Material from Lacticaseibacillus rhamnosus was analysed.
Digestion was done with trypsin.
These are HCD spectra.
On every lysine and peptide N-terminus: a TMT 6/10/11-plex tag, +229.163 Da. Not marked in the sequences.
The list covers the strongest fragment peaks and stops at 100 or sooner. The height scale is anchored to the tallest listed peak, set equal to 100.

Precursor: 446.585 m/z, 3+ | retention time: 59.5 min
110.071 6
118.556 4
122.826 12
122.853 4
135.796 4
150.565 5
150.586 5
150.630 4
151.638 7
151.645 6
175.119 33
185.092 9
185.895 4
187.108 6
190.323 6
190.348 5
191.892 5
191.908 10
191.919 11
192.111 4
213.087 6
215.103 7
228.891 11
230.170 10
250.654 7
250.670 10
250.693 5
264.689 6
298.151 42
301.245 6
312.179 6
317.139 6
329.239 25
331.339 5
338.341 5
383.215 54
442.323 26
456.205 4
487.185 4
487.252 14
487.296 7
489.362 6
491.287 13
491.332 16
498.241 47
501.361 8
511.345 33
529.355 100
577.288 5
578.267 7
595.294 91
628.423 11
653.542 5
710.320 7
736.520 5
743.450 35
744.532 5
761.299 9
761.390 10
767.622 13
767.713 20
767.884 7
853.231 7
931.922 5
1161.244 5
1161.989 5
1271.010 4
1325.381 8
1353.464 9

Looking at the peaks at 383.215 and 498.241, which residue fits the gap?
Observed 115.026, residue mass 115.027, matched to aspartate (D).

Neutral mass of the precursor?
Subtract 1.00728 from the m/z and multiply the result by 3: 1336.733 Da.

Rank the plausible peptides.
VLSVDPDAHR
Estimated probability: 99%
Also possible: none in contention

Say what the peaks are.
529.36 -> b3+, 595.29 -> y5+, 383.22 -> y3+, 498.24 -> y4+, 298.15 -> y5++, 743.45 -> b5+, 175.12 -> y1+, 511.35 -> b3-H2O+, 442.32 -> b2+, 329.24 -> b1+, 628.42 -> b4+, 230.17 -> whole tag, 185.09 -> int. DP-CO, 501.36 -> a3+, 215.10 -> int. VD, 578.27 -> y5-NH3+, 710.32 -> y6+, 187.11 -> int. SV, 301.25 -> a1+, 213.09 -> int. DP, 312.18 -> y2+, 110.07 -> imm(H), 577.29 -> y5-H2O+, 192.11 -> y3++

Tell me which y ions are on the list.
y1, y2, y3, y4, y5 and y6.

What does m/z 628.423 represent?
mz=628.423; ion=b4+; description=the first 4 residues (VLSV), charge 1+